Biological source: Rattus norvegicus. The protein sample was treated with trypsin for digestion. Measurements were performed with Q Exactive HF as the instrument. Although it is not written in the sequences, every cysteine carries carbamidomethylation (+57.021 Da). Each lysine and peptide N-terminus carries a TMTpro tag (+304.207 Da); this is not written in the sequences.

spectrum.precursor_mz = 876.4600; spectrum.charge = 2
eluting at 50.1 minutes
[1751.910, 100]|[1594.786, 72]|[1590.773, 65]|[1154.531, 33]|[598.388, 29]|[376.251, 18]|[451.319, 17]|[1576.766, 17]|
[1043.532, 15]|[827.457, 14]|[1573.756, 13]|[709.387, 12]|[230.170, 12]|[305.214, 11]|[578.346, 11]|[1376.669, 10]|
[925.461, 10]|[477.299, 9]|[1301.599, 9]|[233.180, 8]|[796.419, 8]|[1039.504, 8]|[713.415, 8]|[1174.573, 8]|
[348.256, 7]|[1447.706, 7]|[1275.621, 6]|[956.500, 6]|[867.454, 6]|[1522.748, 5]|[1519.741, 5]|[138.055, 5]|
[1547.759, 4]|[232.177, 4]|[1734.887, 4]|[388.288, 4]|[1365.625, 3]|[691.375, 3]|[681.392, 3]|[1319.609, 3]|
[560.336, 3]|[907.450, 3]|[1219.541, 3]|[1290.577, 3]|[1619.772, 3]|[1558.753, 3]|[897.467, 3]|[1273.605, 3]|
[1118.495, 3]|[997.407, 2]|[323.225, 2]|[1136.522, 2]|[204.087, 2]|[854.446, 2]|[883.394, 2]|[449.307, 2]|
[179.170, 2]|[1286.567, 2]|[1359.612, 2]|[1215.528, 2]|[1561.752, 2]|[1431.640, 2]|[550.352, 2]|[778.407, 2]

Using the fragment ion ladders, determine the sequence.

The precursor at m/z 876.4600, charge 2+, has a neutral mass of 1750.905 Da.

Start at 19.018 (water plus a proton) and follow the y series from the C-terminus:
y1 451.319: +432.301 = K(+304.21)
y2 598.388: +147.069 = F
y3 713.415: +115.027 = D
y4 827.457: +114.042 = N
y5 956.500: +129.043 = E
y6 1043.532: +87.032 = S
y7 1174.573: +131.041 = M
y8 1275.621: +101.048 = T
y9 1376.669: +101.048 = T
The whole peptide (MH+) lies 375.24 above the last y ion, matching A with the terminal +304.21

Here is the b series, read from the N-terminus and starting from a proton (1.007):
b1 376.251: +375.244 = A with the terminal +304.21
b2 477.299: +101.048 = T
b3 578.346: +101.047 = T
b4 709.387: +131.041 = M
b5 796.419: +87.032 = S
b6 925.461: +129.042 = E
b7 1039.504: +114.043 = N
b8 1154.531: +115.027 = D
b9 1301.599: +147.068 = F
From the last b ion to the whole peptide (MH+ - H2O): 432.30 = K(+304.21)

ATTMSENDFK matches; calculated mass 1750.906 Da.

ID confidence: 0.99
Fragment matches: 1751.91 = precursor+, 1154.53 = b8+, 598.39 = y2+, 376.25 = b1+, 451.32 = y1+, 1043.53 = y6+, 827.46 = y4+, 709.39 = b4+, 305.21 = cleaved tag, 578.35 = b3+, 1376.67 = y9+, 925.46 = b6+, 477.30 = b2+, 1301.60 = b9+, 796.42 = b5+, 1039.50 = b7+, 713.42 = y3+, 1174.57 = y7+, 348.26 = a1+, 1275.62 = y8+, 956.50 = y5+, 867.45 = precursor-H2O++, 691.38 = b4-H2O+, 681.39 = a4+, 560.34 = b3-H2O+, 907.45 = b6-H2O+, 897.47 = a6+, 1273.61 = a9+, 1136.52 = b8-H2O+, 449.31 = a2+, 550.35 = a3+, 778.41 = b5-H2O+